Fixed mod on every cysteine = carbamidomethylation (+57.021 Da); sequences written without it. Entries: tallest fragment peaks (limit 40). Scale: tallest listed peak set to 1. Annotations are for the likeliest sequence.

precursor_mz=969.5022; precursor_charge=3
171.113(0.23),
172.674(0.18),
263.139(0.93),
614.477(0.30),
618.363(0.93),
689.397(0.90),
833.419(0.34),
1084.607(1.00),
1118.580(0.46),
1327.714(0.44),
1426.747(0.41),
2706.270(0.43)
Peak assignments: {"618.363": "y(6)", "689.397": "y(7)", "1118.580": "y(11)", "1327.714": "y(13)-NH3", "833.419": "b(7)", "171.113": "b(2)"}
Proposed sequence: VAEQLEYGMVGINTGLISNEVAPFGGIK
Posterior probability: 0.60
Also possible: none close

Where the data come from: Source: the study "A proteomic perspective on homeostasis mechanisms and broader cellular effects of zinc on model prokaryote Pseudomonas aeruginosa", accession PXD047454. Source organism: Pseudomonas aeruginosa PAO1. Experimental condition: material: cells; medium: M9 minimal medium; time: 16 h (mid-log phase). The proteins had been digested by trypsin. The instrument was Q Exactive.